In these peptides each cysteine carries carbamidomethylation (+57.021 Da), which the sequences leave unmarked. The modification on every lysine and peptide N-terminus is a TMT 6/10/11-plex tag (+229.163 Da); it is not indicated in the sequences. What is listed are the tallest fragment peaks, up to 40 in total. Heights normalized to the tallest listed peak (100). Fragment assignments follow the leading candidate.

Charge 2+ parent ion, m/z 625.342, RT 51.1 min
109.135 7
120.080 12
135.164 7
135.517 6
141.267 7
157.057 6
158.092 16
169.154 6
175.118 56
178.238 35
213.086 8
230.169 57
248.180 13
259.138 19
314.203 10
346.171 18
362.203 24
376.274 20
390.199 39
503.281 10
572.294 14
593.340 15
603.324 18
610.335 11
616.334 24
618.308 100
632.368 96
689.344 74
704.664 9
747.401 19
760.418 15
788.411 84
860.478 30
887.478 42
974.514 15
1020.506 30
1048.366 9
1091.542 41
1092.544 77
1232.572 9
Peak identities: y1 +R 175.12; y6 632.37; y7 +D 747.40; y8 +L 860.48; b1 +C 390.20; b2 +L 503.28; b3 +D 618.31; b4 +A 689.34; b5 +V 788.41; b6 +V 887.48; b7 +S 974.51; y1-NH3 158.09; y2-NH3 259.14; y3-NH3 346.17; a1 362.20; a5 760.42; parent-H2O++ 616.33; tag ion 230.17
Possible identities:
  CLDAVVSTR (very high, 99%)
Modified residues: only the fixed ones
Chemical formula: C49[13C]4H93N14[15N]O17S
Monoisotopic mass: 1248.6699 Da
Source protein: TATA-binding protein interacting (TIP20) domain-containing protein (CAND1, A0ABI7XIP5)
Protein's organism: Felis catus
Observed mass: 1248.669 Da

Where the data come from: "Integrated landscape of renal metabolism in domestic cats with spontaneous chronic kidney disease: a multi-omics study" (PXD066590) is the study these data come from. Origin (species): Felis catus. Experimental condition: material: kidney cortex. The protease used was trypsin. Acquisition instrument: Orbitrap Fusion Lumos.